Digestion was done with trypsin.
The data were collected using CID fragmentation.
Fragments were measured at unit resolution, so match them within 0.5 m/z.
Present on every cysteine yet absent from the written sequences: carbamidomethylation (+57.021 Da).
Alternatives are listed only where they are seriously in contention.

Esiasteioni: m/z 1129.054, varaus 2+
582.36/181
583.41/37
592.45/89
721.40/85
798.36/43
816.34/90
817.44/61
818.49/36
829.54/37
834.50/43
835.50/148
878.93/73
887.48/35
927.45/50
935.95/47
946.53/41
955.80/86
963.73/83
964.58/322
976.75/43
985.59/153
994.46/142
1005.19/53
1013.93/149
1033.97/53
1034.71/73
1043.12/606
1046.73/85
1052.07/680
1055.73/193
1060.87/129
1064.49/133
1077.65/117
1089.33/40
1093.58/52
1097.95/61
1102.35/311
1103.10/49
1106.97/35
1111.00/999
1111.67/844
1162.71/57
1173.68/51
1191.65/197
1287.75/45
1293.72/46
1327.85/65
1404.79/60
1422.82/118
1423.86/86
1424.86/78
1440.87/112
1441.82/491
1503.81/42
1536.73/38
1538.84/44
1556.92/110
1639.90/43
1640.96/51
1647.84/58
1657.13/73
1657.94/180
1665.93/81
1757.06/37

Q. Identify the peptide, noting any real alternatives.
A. ETVGNVTDNK[Label:13C(6)15N(2)]NLENEGK[Label:13C(6)15N(2)]EDK[Label:13C(6)15N(2)]
ID confidence: almost certain, 99%

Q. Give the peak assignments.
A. 1052.07 [b19(2+)], 1043.12 [b19-H2O(2+)], 1441.82 [y12], 964.58 [y8], 1191.65 [y10], 1055.73 [y19-H2O(2+)], 582.36 [b6-H2O], 1657.94 [y14], 835.50 [y7], 1422.82 [b13], 1077.65 [y9], 1556.92 [y13], 816.34 [b8], 592.45 [y5], 955.80 [y17-H2O(2+)], 721.40 [y6], 1665.93 [b15], 1327.85 [y11], 1404.79 [b13-H2O], 1647.84 [b15-H2O], 1162.71 [b11-H2O], 1640.96 [y14-NH3], 1173.68 [y10-H2O], 1293.72 [b12], 1538.84 [y13-H2O], 798.36 [b8-H2O], 1639.90 [y14-H2O], 946.53 [y8-H2O], 1536.73 [b14], 829.54 [y14(2+)], 1757.06 [y15]

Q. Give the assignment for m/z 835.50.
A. m/z: 835.50 | Ion: y7 | Description: the last 7 residues (NEGKEDK), charge 1+

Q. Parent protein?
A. UPF0337 protein SAV0840 (SAV0840, Q99VG5), residues 16 to 35.